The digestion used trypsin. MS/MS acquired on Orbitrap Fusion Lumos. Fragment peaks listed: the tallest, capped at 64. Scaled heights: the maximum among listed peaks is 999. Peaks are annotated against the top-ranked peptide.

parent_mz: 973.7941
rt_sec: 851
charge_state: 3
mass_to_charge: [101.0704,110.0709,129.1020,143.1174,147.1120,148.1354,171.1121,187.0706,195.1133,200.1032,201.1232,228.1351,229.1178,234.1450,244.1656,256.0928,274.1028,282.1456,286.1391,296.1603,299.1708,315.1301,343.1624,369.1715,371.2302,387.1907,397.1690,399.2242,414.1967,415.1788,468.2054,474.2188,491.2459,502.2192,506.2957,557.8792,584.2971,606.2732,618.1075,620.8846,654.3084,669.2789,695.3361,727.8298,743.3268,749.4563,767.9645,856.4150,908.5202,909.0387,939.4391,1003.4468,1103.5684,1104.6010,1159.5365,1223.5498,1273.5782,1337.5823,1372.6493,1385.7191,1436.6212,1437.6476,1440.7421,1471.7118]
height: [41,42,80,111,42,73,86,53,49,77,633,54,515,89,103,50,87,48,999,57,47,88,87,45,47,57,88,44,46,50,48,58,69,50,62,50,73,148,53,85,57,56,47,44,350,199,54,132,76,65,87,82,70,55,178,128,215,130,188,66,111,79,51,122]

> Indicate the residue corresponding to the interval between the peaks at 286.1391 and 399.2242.
Observed difference: 113.0851. Matching residue: leucine or isoleucine (L/I). Residue mass: 113.0841.

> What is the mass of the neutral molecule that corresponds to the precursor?
With 1.00728 as the proton mass, (m/z − 1.00728) × 3 = 2918.360 Da.

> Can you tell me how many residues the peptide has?
The peptide is 27 residues long.

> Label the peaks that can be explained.
- y1, 147.1120
- y2, 234.1450
- y4, 491.2459
- y5, 606.2732
- y6, 743.3268
- y7, 856.4150
- y8, 1003.4468
- y10, 1223.5498
- y11, 1337.5823
- b2, 229.1178
- b3, 286.1391
- b4, 399.2242
- y1-H2O, 129.1020
- y4-NH3, 474.2188
- y10-CH4SO, 1159.5365
- y11-CH4SO, 1273.5782
- y12-CH4SO, 1372.6493
- y13-CH4SO, 1471.7118
- b7-H2O, 654.3084
- b10-H2O, 939.4391
- a2, 201.1232
- a4, 371.2302
- int(LG-CO), 143.1174
- int(LG), 171.1121
- int(EG), 187.0706
- int(AQ), 200.1032
- int(QV), 228.1351
- int(GDT-H2O), 256.0928
- int(GDT), 274.1028
- int(AQV), 299.1708
- int(DAQ), 315.1301
- int(GLGD), 343.1624
- int(DAQV), 414.1967
- int(EGLD), 415.1788
- Q immonium, 101.0704
- H immonium, 110.0709

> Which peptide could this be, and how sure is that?
DLGLGDTVEGLDAQVVNGYM(+15.99)IHDQESK
Match probability: 99%